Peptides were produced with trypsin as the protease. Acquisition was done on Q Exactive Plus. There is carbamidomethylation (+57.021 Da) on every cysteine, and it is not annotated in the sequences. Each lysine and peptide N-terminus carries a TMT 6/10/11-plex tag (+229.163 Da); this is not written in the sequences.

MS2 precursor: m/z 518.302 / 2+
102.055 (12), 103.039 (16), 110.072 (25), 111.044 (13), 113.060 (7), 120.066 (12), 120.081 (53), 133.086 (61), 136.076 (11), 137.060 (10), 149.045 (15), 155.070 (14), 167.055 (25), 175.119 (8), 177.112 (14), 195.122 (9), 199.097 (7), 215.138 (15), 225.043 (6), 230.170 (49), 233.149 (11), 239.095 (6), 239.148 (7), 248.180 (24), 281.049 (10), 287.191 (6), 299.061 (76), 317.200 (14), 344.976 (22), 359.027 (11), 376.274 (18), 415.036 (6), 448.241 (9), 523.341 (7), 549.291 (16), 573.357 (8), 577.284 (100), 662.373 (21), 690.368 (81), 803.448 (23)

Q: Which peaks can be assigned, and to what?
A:
120.07 y1
233.15 y2
317.20 b1
448.24 b2
577.28 b3
690.37 b4
803.45 b5
102.06 y1-H2O
215.14 y2-H2O
549.29 a3
662.37 a4
230.17 tag ion

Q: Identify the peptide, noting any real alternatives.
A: SMEIILT
Chance of being right: 99%

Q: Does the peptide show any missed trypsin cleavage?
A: None.